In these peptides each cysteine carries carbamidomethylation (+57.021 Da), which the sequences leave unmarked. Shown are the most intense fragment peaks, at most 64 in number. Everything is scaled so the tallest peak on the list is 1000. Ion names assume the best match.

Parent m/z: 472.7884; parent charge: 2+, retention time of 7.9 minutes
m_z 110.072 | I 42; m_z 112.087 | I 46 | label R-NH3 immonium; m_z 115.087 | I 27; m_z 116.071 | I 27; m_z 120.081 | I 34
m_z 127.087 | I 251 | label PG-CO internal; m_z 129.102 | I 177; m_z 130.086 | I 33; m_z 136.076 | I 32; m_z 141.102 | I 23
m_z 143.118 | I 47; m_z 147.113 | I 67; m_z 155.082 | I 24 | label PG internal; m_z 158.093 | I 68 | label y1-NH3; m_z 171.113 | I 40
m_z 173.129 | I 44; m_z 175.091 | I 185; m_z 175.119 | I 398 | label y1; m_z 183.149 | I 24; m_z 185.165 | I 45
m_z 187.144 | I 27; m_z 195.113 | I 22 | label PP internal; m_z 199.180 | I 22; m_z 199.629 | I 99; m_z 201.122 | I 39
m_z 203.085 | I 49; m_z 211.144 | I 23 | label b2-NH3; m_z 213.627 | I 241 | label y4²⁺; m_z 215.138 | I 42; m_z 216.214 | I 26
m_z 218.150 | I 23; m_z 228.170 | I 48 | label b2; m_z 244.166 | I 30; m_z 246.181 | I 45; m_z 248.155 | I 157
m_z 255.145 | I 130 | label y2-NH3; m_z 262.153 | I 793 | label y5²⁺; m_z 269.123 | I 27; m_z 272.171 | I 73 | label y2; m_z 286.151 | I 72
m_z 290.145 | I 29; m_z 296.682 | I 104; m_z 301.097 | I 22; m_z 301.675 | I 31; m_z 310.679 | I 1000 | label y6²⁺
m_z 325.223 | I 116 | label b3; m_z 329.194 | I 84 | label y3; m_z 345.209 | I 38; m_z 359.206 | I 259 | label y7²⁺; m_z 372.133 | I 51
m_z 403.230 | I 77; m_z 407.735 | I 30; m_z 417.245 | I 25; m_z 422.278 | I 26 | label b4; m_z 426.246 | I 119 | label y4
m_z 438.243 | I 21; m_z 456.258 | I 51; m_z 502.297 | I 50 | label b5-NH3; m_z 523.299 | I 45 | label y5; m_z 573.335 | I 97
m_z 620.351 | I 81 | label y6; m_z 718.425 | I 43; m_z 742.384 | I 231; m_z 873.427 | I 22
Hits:
- VKPPPPGPR | 50%
- VPKPPPGPR | 20%
The order of two neighbouring residues is in doubt.

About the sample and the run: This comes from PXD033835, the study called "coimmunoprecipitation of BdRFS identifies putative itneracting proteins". The sample under study is from Brachypodium distachyon. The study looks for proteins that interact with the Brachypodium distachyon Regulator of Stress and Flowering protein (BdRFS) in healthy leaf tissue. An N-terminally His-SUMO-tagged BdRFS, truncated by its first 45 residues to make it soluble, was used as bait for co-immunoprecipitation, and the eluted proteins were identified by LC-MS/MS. Experimental condition: material: leaf; health: healthy; extract: co-immunoprecipitation eluate, in-gel trypsin digest. Digestion of the proteins employed trypsin. Fragmentation: HCD; instrument: Q Exactive HF.